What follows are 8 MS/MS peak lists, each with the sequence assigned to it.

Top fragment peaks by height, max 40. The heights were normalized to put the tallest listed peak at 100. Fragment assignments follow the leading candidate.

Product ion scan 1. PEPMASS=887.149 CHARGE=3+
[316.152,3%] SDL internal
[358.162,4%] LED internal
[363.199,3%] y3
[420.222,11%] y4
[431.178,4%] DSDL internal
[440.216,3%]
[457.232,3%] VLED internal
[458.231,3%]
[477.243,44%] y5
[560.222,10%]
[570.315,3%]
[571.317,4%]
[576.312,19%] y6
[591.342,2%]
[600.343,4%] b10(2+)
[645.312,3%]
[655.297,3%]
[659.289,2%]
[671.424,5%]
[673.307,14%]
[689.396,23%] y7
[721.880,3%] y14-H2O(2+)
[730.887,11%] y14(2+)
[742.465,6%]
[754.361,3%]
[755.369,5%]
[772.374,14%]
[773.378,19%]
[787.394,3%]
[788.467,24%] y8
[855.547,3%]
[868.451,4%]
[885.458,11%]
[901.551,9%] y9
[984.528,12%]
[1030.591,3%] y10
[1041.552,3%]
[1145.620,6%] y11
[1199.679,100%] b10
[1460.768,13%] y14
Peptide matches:
  (carb)-KVLEDSDLKKSDIDEIVLVGGSTR (prob. 0.90)
Modifications: carbamylation on the N-terminus
Protein: Endoplasmic reticulum chaperone BiP (HSPA5, P11021)
Location: 344-367
Order taken from the database: K1-K10, S11-I13, S22-R24

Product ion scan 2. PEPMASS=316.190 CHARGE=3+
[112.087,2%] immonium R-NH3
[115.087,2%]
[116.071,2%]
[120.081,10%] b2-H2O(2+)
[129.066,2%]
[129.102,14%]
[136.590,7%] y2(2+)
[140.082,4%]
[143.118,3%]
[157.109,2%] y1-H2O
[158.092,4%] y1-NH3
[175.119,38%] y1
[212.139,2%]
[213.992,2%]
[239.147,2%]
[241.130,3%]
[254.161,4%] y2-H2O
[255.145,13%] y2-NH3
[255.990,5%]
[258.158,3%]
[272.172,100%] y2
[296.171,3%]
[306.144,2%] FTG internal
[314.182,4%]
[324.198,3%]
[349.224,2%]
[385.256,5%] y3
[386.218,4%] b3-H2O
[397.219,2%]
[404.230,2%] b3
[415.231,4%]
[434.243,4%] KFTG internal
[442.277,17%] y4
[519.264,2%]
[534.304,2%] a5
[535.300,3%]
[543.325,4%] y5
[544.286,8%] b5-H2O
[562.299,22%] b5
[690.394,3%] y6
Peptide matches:
  QKFTGLPR (prob. 0.90)
Modifications: none
Protein: Serine/threonine-protein kinase PAK 4 (PAK4, O96013)
Location: 30-37
Order taken from the database: Q1-K2

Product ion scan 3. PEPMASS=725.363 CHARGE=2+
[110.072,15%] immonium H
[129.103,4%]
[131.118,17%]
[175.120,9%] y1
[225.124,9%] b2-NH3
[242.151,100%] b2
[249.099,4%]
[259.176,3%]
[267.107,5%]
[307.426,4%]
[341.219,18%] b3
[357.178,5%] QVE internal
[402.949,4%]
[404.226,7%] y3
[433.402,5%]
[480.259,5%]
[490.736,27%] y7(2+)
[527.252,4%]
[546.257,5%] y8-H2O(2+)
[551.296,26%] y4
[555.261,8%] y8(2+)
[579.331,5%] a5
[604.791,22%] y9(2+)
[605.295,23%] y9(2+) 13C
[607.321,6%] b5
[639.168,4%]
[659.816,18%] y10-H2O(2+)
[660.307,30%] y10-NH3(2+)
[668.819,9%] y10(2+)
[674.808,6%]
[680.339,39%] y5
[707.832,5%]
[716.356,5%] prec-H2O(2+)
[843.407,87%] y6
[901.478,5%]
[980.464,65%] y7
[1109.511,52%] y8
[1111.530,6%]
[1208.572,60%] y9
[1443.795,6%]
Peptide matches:
  IQVEHYEFQTR (prob. 0.99)
Modifications: none
Protein: C-Jun-amino-terminal kinase-interacting protein 3 (MAPK8IP3, Q9UPT6)
Location: 124-134
Order taken from the database: Q9-T10

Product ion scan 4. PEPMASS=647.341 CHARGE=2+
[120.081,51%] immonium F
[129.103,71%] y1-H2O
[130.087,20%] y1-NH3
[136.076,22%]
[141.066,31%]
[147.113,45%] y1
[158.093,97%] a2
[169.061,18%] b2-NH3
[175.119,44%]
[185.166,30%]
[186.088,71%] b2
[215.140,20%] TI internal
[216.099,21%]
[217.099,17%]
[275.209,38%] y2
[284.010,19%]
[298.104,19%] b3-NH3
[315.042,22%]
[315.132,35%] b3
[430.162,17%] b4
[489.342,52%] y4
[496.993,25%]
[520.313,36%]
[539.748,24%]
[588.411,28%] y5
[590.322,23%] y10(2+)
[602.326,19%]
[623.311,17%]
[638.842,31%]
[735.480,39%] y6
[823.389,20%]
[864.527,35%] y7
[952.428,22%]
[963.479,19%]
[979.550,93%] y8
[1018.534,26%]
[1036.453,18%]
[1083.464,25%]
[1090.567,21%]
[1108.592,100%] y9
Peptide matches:
  NAEN(deam)EFVTIKK (prob. 0.99)
Modifications: deamidation on N4
Protein: Keratin, type II cytoskeletal 1 (KRT1, P04264)
Location: 279-289
Order taken from the database: T8-I9

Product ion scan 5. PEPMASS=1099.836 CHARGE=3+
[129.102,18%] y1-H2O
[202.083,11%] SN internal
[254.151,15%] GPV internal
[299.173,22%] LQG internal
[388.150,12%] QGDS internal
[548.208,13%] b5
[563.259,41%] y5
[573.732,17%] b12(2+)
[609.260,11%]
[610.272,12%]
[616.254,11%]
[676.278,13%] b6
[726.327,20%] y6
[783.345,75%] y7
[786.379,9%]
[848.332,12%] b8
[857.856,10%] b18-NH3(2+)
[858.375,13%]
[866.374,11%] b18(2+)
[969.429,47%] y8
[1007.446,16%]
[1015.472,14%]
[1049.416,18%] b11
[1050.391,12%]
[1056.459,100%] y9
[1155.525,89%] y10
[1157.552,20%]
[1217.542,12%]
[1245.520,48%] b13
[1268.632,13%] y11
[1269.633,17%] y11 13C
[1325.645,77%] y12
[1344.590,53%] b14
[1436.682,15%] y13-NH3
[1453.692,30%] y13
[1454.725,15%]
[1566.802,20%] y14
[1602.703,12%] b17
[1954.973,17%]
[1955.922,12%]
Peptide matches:
  GKDSC(cam)QGDSGGPVVSNGELQGIVSWGYGC(cam)AQK (prob. 0.99)
Modifications: carbamidomethylation on C5 and carbamidomethylation on C29
Protein: Trypsin-2 (PRSS2, P07478)
Location: 192-223
Order taken from the database: G1-C5, G7-D8, S9-G11, S15-G17, G28-K32

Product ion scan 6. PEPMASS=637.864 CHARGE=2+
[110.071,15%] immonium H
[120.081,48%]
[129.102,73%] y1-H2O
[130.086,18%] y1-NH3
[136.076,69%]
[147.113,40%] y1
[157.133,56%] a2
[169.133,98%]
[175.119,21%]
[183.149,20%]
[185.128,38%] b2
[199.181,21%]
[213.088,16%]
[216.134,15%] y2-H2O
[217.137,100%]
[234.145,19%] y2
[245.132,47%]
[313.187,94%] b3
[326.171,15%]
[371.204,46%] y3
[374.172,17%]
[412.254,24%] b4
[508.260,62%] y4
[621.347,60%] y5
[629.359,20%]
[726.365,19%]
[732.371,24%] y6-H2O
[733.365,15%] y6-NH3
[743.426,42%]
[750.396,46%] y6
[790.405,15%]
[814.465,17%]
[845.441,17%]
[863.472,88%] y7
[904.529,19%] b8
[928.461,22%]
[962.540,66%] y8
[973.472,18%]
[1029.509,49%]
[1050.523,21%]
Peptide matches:
  ALQVLELHHSK (prob. 0.99)
Modifications: none
Protein: Vam6/Vps39-like protein (VPS39, Q96JC1)
Location: 771-781
Order taken from the database: A1-L2

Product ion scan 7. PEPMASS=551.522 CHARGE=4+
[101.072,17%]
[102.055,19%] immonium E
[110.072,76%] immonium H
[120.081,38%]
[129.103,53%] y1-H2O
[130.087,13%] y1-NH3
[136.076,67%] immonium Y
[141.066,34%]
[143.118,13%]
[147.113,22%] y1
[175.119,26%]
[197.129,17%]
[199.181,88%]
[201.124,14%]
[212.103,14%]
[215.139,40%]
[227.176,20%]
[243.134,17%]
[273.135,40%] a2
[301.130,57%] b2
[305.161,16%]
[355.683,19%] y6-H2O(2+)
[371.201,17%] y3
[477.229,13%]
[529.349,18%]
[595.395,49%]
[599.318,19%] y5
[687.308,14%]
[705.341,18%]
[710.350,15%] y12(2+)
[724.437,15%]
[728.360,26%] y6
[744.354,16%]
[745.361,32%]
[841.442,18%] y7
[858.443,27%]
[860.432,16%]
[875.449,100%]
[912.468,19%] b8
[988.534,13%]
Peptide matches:
  HYPSLADKYESALEDLHSK (prob. 0.90)
Modifications: none
Protein: Aldehyde oxidase (AOX1, Q06278)
Location: 541-559
Order taken from the database: H1-Y2, P3-D7, Y9-A12, D15-L16, H17-S18

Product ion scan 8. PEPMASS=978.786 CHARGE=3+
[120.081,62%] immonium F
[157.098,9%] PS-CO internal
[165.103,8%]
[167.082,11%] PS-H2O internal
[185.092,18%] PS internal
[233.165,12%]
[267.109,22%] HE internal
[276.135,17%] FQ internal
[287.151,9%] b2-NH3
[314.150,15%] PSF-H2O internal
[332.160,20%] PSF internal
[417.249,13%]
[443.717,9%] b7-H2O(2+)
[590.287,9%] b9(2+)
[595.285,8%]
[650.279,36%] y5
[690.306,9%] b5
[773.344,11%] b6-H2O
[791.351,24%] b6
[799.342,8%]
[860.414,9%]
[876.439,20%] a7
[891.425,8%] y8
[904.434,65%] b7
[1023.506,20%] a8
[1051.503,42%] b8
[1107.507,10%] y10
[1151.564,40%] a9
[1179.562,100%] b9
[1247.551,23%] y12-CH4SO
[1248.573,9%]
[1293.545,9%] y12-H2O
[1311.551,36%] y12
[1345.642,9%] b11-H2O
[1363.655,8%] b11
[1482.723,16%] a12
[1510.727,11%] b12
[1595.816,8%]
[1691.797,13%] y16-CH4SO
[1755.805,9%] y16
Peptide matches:
  FRC(cam)PETLFQPSFIGM(ox)ESAGIHETTY (prob. 0.90)
Modifications: carbamidomethylation on C3 and oxidation on M15
Order taken from the database: F1-E5, P10-S11, G14-M15, E16-S17, A18-I20, H21-Y25

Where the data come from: Derived from Homo sapiens. Note that fragmentation was by HCD.